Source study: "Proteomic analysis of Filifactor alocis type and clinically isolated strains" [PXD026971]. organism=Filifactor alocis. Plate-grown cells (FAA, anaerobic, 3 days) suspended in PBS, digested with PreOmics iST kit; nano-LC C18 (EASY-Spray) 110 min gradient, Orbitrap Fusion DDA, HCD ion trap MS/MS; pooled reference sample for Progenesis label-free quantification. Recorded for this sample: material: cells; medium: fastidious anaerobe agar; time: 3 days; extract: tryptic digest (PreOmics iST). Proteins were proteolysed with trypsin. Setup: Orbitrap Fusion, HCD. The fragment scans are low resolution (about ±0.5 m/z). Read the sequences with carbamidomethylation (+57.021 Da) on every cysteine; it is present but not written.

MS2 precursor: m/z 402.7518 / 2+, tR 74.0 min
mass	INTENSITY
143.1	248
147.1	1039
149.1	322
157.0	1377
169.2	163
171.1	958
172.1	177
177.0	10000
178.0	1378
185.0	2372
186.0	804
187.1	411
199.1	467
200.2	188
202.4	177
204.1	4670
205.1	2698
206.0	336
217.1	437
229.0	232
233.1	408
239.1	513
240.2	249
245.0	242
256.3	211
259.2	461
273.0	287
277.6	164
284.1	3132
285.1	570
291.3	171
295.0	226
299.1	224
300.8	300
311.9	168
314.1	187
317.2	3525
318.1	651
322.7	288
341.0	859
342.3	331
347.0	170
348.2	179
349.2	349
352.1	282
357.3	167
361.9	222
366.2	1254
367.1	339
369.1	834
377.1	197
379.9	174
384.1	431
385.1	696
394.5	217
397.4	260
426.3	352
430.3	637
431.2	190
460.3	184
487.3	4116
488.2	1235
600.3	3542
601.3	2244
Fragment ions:
- 147.1: y1+
- 177.0: a2+
- 204.1: y2+
- 205.1: b2+
- 299.1: y3-H2O+
- 317.2: y3+
- 430.3: y4+
- 431.2: y4+ isotope
- 487.3: y5+
- 488.2: b5+
- 600.3: y6+
Rank 1: GFLGLIGK
Confidence: confident
Runners-up: none in contention
Modified residues: none | Bonds covered: 6 of 7 | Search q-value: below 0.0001 | Organism: Filifactor alocis | Observed mass: 803.489 Da | Order not shown by the fragments: G1-F2